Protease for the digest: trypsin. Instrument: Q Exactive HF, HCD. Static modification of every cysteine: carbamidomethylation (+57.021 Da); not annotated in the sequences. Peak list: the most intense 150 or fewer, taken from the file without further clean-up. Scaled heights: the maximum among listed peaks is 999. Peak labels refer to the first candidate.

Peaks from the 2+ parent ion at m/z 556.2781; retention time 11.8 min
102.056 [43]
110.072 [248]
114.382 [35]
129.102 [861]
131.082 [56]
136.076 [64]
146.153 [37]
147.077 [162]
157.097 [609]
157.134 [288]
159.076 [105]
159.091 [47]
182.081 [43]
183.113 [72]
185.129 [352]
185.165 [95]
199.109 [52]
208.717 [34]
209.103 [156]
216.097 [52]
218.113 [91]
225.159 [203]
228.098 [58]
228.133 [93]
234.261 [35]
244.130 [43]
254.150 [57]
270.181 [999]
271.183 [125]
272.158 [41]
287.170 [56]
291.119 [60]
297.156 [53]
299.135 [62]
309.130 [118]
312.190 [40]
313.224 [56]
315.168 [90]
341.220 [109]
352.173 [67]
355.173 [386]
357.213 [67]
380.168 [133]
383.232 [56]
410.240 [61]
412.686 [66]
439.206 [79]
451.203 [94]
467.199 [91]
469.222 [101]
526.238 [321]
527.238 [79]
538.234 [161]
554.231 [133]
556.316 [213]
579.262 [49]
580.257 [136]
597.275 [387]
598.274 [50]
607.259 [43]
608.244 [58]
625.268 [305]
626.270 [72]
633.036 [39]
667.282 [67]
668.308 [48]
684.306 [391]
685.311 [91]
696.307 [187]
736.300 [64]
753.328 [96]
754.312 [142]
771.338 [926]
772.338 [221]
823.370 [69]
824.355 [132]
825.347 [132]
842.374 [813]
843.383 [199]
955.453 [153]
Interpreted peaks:
H immonium 110.072
a2 129.102
internal-AS-CO 131.082
y1 147.077
b2 157.097
internal-IA-CO 157.134
internal-AS 159.076
internal-IA 185.129
internal-HA 209.103
internal-SAG 216.097
y2 218.113
b3 270.181
b3 isotope 271.183
internal-GNH 309.130
a4 313.224
b4 341.220
y3 355.173
internal-AGNH 380.168
b5-H2O 410.240
y9-H2O++ 412.686
y4-H2O 451.203
y5 526.238
y5 isotope 527.238
y6 597.275
y6 isotope 598.274
y7-NH3 667.282
y7 684.306
y7 isotope 685.311
y8-H2O 753.328
y8-NH3 754.312
y8 771.338
y8 isotope 772.338
y9-NH3 825.347
y9 842.374
y9 isotope 843.383
y10 955.453
Possible peptides:
1) GVIASSAGNHAQ | 99%
Elemental formula: C45H74N16O17; Intensity explained: 72%; Bonds covered: 9 of 11; Precursor neutral mass: 1110.542 Da